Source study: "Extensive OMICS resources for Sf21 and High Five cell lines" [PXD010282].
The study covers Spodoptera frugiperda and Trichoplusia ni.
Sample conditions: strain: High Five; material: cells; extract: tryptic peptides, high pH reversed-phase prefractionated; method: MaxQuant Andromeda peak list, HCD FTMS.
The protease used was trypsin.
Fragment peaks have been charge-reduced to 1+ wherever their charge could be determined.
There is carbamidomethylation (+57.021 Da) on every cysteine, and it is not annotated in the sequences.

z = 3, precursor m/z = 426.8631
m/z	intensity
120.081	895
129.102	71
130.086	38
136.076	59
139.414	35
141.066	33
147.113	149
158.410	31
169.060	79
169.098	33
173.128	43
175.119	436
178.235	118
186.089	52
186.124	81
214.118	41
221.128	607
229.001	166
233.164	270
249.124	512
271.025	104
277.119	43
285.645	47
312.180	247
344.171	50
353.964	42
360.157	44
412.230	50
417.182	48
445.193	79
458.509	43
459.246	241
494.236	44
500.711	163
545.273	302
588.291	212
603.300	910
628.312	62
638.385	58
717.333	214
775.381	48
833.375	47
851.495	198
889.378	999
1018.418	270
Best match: IFEGDEEFHR
Estimated confidence: very strong, 99%
Modified residues: none
Elemental formula: C57H79N15O19
Monoisotopic mass: 1277.5677 Da
Bond coverage: 7 of 9
Species: Trichoplusia ni
Residues the ladder does not order: I1-F2, G4-D5
Ions assigned: 120.081 is imm F, 175.119 is y1, 233.164 is a2, 249.124 is internal FE-CO, 277.119 is internal FE, 285.645 is y4-H2O^2+, 312.180 is y2, 445.193 is y7^2+, 459.246 is y3, 500.711 is y8-H2O^2+, 588.291 is y4, 717.333 is y5, 889.378 is y7, 1018.418 is y8